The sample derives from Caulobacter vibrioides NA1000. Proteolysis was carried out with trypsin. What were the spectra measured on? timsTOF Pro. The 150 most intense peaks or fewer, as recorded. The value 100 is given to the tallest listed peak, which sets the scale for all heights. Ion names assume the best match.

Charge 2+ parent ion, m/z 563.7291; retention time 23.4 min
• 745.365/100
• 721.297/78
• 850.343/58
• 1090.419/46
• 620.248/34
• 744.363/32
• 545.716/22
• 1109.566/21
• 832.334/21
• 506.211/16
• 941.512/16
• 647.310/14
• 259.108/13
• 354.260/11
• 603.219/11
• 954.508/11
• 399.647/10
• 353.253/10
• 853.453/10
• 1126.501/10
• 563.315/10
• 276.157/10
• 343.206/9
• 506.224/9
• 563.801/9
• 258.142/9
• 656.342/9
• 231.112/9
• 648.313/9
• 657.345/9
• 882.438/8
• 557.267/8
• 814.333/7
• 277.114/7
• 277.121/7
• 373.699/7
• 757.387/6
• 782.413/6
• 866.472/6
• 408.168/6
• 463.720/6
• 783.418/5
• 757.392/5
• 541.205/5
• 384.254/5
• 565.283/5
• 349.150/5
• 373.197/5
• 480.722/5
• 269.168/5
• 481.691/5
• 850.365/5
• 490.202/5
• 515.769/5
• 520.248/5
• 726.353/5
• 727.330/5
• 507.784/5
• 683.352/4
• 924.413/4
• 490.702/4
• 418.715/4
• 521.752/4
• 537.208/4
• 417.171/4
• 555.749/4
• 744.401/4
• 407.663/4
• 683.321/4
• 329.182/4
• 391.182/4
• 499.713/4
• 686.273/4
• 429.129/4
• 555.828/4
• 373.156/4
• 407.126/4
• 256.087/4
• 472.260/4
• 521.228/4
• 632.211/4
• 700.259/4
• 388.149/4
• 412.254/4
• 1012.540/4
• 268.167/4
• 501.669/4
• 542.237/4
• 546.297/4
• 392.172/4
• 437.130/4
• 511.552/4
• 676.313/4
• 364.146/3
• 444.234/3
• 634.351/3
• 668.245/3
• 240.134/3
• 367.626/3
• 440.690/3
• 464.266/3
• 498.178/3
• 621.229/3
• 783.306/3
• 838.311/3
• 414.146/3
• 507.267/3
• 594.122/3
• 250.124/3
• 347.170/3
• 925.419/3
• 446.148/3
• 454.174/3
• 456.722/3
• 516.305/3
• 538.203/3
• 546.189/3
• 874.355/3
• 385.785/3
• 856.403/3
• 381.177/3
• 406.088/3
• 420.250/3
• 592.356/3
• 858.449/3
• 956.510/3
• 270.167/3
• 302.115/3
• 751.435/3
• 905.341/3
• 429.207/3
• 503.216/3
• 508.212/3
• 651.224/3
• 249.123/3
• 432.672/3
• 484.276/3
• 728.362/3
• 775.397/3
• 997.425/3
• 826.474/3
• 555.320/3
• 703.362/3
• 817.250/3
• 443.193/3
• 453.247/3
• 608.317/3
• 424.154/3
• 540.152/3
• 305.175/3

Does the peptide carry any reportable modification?
The answer is no.

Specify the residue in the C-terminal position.
Lysine [K].

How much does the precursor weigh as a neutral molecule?
Neutral mass: 1125.444 Da; formula: (m/z − 1.00728) × 2.

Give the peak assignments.
721.297 y6+ | 850.343 y7+ | 620.248 y5+ | 832.334 y7-H2O+ | 506.211 y4+ | 259.108 b2-H2O+ | 603.219 y5-NH3+ | 276.157 y2+ | 258.142 y2-H2O+ | 277.121 b2+ | 490.202 y8-H2O++ | 490.702 y8-H2O++ M+1 | 391.182 y3+ | 388.149 b3-H2O+ | 446.148 int(TNDD) | 302.115 y5-NH3++ | 249.123 a2+ | 997.425 y8+

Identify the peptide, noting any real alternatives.
EFETNDDEK
Match probability: 99%

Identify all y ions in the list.
y2, y3, y4, y5, y6, y7 and y8.

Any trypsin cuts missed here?
None were missed.

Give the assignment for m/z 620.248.
The annotation at m/z 620.248 is y5+, which stands for the last 5 residues (NDDEK), charge 1+.

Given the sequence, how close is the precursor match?
Calculated m/z 563.7304 implies an error of -2.3 ppm.